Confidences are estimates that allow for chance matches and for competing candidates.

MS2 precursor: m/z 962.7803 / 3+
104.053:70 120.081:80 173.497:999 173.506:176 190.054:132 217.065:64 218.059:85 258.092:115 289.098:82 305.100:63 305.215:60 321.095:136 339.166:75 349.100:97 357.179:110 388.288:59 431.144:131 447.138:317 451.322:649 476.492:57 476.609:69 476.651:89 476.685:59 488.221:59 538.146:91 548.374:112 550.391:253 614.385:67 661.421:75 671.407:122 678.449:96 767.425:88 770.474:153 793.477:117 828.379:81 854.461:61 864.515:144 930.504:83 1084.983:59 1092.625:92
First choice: [Acetyl]-M[Oxidation]MC[Carbamidomethyl]GAPSATMPATAETQEVADQVK[TMTpro]
Confidence in the match: leaning, 80%
Next best: [Acetyl]-MM[Oxidation]C[Carbamidomethyl]GAPSATMPATAETQEVADQVK[TMTpro] - doubtful, 10%
Same sequence; the site is what is uncertain.
Taxon: Mus musculus; Neutral mass: 2885.319 Da
Interpreted peaks for the first candidate: 451.322: y1 | 550.391: y2 | 864.515: y5 | 321.095: b2 | 190.054: b1 | 793.477: y4 | 357.179: int. QEV | 349.100: int. MC[Carbamidomethyl]G | 678.449: y3 | 1092.625: y7 | 538.146: b4 | 289.098: int. C[Carbamidomethyl]GA | 339.166: int. QEV-H2O | 661.421: y3-NH3 | 104.053: Imm-M | 305.215: tag ion | 488.221: int. PSATM

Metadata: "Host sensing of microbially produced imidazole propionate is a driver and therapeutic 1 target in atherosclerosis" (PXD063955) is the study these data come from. Species of origin: Mus musculus. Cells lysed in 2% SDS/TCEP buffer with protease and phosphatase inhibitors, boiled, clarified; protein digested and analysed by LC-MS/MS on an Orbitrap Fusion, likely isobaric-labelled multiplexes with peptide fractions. Digestion of the proteins employed trypsin. These are HCD spectra acquired on Orbitrap Fusion.